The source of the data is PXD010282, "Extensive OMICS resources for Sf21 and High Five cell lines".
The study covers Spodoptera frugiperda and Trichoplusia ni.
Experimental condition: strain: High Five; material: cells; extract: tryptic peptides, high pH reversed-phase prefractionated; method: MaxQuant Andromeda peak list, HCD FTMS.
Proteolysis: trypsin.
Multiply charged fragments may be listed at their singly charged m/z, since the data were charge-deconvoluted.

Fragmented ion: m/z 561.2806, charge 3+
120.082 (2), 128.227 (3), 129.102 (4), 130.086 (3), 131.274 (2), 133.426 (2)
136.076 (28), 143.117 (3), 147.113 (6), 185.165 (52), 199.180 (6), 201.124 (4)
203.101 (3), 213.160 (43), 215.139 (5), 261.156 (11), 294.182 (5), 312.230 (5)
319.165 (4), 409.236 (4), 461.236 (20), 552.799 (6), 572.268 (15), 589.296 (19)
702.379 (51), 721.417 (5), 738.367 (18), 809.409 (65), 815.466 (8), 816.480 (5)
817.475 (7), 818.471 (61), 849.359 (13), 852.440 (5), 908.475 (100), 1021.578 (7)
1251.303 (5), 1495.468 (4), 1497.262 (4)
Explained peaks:
y1 +K	147.113
y2 +N	261.156
y4 +AE	461.236
y5 +Q	589.296
y6 +L	702.379
y7 +I	815.466
y1-H2O	129.102
y1-NH3	130.086
y5-NH3	572.268
b8-H2O	849.359
a2	203.101
immonium Y	136.076
Candidates:
1. ETITDSGYILQAENK | highly likely
Formula: C72H116N18O28
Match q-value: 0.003
Precursor neutral mass: 1680.820 Da